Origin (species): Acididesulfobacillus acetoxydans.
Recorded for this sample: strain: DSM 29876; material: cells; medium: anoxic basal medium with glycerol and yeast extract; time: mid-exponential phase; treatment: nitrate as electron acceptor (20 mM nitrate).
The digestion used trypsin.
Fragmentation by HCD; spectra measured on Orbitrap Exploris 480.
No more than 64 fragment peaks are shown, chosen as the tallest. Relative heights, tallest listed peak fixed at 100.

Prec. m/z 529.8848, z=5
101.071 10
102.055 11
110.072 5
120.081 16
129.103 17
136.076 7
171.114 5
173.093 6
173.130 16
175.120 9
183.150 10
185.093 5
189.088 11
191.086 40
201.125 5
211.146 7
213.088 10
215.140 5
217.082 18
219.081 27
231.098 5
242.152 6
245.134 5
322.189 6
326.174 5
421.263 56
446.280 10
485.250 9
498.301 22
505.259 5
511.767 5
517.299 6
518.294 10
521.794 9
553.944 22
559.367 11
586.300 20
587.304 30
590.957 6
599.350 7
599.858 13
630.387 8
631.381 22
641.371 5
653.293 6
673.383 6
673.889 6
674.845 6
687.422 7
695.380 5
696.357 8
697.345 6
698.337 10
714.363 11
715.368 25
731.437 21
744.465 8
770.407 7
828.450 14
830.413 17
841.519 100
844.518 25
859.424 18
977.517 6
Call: KFVALQVAEPDVHYAPVKEDAYR (high, 90%)
Modified residues: none
Elemental formula: C122H185N31O35
Error: +8.6 ppm
Matched intensity: 21%
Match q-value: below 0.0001
From protein: CBS domain protein (DEACI_1908, A0A8S0WND8)
Species: Acididesulfobacillus acetoxydans
Precursor neutral mass: 2644.388 Da
Stretches of unproven order: K1-A4, V7-E9, P10-V12, H13-A15, P16-K18, E19-Y22
Fragment matches:
101.071  immonium Q
102.055  immonium E
110.072  immonium H
120.081  immonium F
136.076  immonium Y
175.120  y1
446.280  b4
553.944  y14+++
559.367  b5
653.293  y5
674.845  y11++
687.422  b6
696.357  y18+++
715.368  y12-H2O++
830.413  y14++
977.517  y8
Likely also present: M[Oxidation]APILTELR [z=2] - b2 219.081, y4 518.294, y5 631.381, y6 744.465, y7 841.519